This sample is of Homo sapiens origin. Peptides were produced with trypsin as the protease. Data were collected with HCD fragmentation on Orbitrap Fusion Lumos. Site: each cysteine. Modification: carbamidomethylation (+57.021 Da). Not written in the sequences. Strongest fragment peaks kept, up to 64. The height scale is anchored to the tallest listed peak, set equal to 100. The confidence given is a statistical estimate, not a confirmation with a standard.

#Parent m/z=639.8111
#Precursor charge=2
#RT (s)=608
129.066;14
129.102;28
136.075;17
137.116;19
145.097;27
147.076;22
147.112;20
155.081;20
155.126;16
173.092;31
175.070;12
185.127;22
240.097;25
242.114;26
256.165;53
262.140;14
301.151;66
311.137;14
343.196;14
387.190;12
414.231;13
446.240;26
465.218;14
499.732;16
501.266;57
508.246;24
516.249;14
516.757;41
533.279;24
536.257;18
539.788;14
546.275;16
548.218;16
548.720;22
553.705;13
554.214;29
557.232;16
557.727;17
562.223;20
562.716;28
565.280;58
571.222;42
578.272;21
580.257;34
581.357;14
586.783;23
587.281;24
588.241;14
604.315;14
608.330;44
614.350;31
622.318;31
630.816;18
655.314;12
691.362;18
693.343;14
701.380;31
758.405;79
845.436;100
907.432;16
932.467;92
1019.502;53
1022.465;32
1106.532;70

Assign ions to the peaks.
185.127 (y1), 343.196 (y3), 414.231 (y4), 501.266 (y5), 614.350 (y6), 701.380 (y7), 758.405 (y8), 845.436 (y9), 932.467 (y10), 1019.502 (y11), 1106.532 (y12), 173.092 (b2), 155.081 (b2-H2O), 242.114 (b3-H2O), 145.097 (a2)

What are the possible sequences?
ATSSSSGSLSATGR[Label:13C(6)15N(4)] - 99%

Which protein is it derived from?
Lamin-B2 (LMNB2, Q03252), residues 417 to 430.

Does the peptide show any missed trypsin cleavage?
No missed sites.